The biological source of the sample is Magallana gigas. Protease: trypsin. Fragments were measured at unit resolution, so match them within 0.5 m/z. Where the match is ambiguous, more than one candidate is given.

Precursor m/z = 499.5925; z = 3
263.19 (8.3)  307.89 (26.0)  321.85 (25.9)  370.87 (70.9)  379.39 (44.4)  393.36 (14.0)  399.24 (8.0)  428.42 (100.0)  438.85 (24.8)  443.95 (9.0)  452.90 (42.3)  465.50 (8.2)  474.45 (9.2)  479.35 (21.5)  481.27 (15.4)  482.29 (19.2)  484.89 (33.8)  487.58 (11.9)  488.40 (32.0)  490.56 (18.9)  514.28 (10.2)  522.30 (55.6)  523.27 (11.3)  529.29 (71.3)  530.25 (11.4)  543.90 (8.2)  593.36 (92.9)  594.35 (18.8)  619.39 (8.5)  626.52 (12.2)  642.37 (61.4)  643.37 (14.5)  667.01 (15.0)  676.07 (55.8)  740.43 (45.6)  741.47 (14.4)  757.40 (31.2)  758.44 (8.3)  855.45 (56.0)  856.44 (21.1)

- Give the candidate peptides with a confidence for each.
  DKDGLIDFAEFVK 0.99

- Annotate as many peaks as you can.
  428.42 -> y7(2+), 593.36 -> y5, 529.29 -> b5, 370.87 -> y6(2+), 642.37 -> b6, 855.45 -> y7, 676.07 -> b12(2+), 522.30 -> y4, 740.43 -> y6, 379.39 -> b7(2+), 452.90 -> b8(2+), 484.89 -> y8(2+), 488.40 -> b9(2+), 757.40 -> b7, 321.85 -> b6(2+), 479.35 -> b9-18(2+), 856.44 -> y7+i, 594.35 -> y5+i, 667.01 -> b12-18(2+), 643.37 -> b6+i, 741.47 -> y6+i, 393.36 -> y3, 626.52 -> b11(2+), 530.25 -> b5+i, 523.27 -> y4+i, 443.95 -> b8-18(2+), 758.44 -> b7+i, 543.90 -> b10-18(2+), 399.24 -> b4-17